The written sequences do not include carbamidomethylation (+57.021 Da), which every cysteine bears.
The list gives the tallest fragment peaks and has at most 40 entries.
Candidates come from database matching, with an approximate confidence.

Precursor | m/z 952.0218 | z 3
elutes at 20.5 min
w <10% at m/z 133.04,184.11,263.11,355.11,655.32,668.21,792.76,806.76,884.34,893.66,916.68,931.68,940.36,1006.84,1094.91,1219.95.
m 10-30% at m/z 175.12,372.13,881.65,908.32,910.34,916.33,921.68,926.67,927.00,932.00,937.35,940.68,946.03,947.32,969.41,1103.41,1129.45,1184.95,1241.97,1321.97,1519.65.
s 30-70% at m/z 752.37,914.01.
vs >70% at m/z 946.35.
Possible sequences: {"NPCNYGCSNTEGGYLCGCPPGYYR with a potassium ion in place of a proton (+37.956 Da); the site is not settled": "about even"}
Identified fragments:
133.04: immonium C(cam)
175.12: y1
184.11: a2
355.11: b3-NH3
372.13: b3
655.32: y5
752.37: y6
881.65: y22^3+
914.01: y23^3+
946.03: p-H2O^3+
946.35: p-NH3^3+
969.41: y8
1094.91: y19-NH3^2+
1103.41: y19^2+
1129.45: y9
1184.95: y20^2+
1241.97: y21^2+
1321.97: y22^2+
1519.65: y13

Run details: Organism: Homo sapiens. Proteins were digested with trypsin. Instrument: Q Exactive (fragmentation by HCD).